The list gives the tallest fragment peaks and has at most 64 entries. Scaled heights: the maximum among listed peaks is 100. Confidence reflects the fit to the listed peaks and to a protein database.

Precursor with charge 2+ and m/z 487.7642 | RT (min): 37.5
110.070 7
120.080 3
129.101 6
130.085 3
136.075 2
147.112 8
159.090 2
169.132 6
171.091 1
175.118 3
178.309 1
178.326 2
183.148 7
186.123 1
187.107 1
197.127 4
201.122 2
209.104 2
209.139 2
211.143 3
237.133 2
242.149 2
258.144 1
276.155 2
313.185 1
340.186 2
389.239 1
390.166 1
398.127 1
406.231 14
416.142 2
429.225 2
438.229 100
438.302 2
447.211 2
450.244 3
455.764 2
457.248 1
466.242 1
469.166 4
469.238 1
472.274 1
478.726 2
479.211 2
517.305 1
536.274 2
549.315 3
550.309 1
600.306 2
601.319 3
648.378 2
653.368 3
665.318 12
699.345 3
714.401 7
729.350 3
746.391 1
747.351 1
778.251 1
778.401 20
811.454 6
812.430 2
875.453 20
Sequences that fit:
* VPLEM[Oxidation]IEK | confident, 99%
Elemental formula: C43H75N9O14S
Precursor error: -1.6 ppm
Residues whose order the peaks leave open: none
Assignments: y1-H2O = 129.101, y1-NH3 = 130.085, y1 = 147.112, a2 = 169.132, internal-PL-CO = 183.148, b2 = 197.127, internal-PL = 211.143, y2-H2O = 258.144, y2 = 276.155, internal-PLE = 340.186, y3 = 389.239, internal-LEM[Oxidation] = 390.166, y7-CH4SO++ = 406.231, y7-H2O++ = 429.225, y7++ = 438.229, precursor-CH4SO++ = 455.764, y4-CH4SO = 472.274, y4 = 536.274, internal-PLEM[Oxidation]I = 600.306, y5-CH4SO = 601.319, y5 = 665.318, y6-CH4SO = 714.401, internal-PLEM[Oxidation]IE = 729.350, y6 = 778.401, y7-CH4SO = 811.454, y7 = 875.453

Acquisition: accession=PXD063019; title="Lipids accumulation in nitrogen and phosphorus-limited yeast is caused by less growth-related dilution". The study's record names Yarrowia lipolytica and Rhodotorula toruloides. Sample conditions: strain: IFO0880; material: cells; method: label-free data-dependent acquisition, Orbitrap Fusion Lumos. The sample was digested using trypsin. Method used for fragmentation: HCD.